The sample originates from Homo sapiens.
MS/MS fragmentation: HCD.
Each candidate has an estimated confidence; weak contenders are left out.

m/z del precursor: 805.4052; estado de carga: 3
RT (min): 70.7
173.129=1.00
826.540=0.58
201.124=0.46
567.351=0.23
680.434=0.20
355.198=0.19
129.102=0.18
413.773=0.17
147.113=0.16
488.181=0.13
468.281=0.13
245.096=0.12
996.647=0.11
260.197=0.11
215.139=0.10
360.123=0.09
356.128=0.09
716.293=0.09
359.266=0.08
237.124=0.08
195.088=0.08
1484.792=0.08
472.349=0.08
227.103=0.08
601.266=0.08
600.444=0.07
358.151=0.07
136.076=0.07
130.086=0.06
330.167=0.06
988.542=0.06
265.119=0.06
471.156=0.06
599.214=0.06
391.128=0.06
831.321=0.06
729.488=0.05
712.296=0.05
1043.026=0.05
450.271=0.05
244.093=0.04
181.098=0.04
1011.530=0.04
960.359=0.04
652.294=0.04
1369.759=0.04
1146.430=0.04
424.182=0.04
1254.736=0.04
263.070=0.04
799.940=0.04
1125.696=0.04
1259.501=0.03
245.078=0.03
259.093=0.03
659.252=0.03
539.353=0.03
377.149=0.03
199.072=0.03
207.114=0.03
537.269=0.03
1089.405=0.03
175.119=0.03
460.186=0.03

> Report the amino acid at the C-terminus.
Lysine, symbol K.

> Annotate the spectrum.
147.113 → y1 +K
260.197 → y2 +I
359.266 → y3 +V
472.349 → y4 +L
600.444 → y5 +K
729.488 → y6 +E
826.540 → y7 +P
413.773 → y7++
996.647 → y9 +GL
1125.696 → y10 +E
1254.736 → y11 +E
1369.759 → y12 +D
1484.792 → y13 +D
1043.026 → y18++
201.124 → b2 +TV
330.167 → b3 +E
129.102 → y1-H2O
130.086 → y1-NH3
173.129 → a2
227.103 → internal EP
244.093 → internal DQ
245.078 → internal DE
245.096 → internal PM(+15.99)
259.093 → internal EE
263.070 → internal M(+15.99)D
355.198 → internal PEK
360.123 → internal PM(+15.99)D
391.128 → internal M(+15.99)DQ
468.281 → internal LPEK
488.181 → internal PM(+15.99)DQ
567.351 → internal PEKLV
601.266 → internal PM(+15.99)DQL
680.434 → internal PEKLVI
716.293 → internal PM(+15.99)DQLD

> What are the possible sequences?
TVEPM(+15.99)DQLDDEEGLPEKLVIK (almost certain)

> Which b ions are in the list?
b2 and b3.